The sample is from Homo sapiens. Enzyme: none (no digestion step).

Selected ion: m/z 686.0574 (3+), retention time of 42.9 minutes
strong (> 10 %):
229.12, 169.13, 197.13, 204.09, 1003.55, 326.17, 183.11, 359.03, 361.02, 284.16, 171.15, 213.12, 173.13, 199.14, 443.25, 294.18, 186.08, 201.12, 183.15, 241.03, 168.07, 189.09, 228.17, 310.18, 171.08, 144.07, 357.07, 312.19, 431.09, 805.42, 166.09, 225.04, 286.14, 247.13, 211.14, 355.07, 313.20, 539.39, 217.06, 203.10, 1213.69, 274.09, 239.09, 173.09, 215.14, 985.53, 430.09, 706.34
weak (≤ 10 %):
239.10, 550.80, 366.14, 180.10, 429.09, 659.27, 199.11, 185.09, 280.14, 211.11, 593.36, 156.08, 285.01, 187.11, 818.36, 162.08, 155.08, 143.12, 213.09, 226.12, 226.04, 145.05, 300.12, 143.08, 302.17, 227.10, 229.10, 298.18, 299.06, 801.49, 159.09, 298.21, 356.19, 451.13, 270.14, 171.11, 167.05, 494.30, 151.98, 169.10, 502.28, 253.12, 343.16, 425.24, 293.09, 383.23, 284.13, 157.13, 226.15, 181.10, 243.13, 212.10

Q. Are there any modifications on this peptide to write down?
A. None.

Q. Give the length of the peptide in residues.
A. It has 19 residues.

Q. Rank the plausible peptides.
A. VVVKLFDSDPITVTVPVEV, almost certain, 99%

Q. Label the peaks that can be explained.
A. y2 = 247.13 | y4 = 443.25 | b2 = 199.14 | b3 = 298.21 | b5 = 539.39 | b7 = 801.49 | b9 = 1003.55 | b9^2 = 502.28 | b10^2 = 550.80 | b11 = 1213.69 | y2-18 = 229.12 | y4-18 = 425.24 | b9-18 = 985.53 | a2 = 171.15 | TVT-18 internal = 284.16 | PIT-18 internal = 294.18 | TVP internal = 298.18 | SDP internal = 300.12 | TVT internal = 302.17 | PIT internal = 312.19 | DPI internal = 326.17

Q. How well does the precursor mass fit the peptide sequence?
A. The mass error is 0.0 ppm, as the calculated m/z is 686.0574.

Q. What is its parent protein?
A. Clusterin (CLU, P10909), residues 405 to 423.

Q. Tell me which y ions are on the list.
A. y2 and y4.